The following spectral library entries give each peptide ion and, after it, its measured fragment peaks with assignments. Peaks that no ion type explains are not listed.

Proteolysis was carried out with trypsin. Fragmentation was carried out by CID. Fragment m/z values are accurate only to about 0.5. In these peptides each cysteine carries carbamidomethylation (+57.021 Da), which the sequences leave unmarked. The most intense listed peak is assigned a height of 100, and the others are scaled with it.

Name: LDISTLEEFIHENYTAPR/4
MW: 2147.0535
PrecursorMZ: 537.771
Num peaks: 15
229.04 17 b2
272.16 20 y2
343.14 61 y3
444.23 52 y4
445.12 17 y4 13C
494.17 64 y8++
524.70 49 b9++
550.87 47 y9++
624.54 40 y10++
640.78 27 y16+++ or b11-H2O++
643.34 26 b6
688.93 66 y11++
753.45 100 y12++
771.56 95 b13++
852.97 26 b14++
P(correct): 99%

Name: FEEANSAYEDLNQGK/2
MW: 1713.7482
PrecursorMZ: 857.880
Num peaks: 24
406.14 14 b3
446.25 15 y4
591.22 11 b5
660.33 9 b6-H2O
674.36 30 y6
675.23 12 y6 13C
678.39 14 b6
719.76 15 y13++
732.30 17 b7-NH3
749.35 11 b7
803.42 49 y7
848.72 17 precursor-H2O++
895.27 20 b8-NH3
912.33 13 b8
966.44 100 y8
967.46 16 y8 13C
1037.46 31 y9
1038.40 12 y9 13C
1124.48 36 y10
1238.57 25 y11
1239.56 11 y11 13C
1269.55 10 b11
1309.53 22 y12
1438.58 9 y13
P(correct): 99%

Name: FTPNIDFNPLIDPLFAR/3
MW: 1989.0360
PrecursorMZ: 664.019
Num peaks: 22
302.23 21 y5++
521.42 40 y9++
523.75 38 b9++
573.22 59 b5
574.14 21 b5 13C
578.48 46 y10++
580.37 49 b10++
603.33 44 y5
636.92 82 b11++
652.01 46 y11++
701.35 9 y6-NH3
709.43 83 y12++
718.37 68 y6
719.34 40 y6 13C
831.46 100 y7
832.51 29 y7 13C
835.34 11 b7
871.75 53 y15++
949.38 24 b8
1041.61 14 y9
1159.55 19 b10
1160.52 9 b10 13C
P(correct): 99%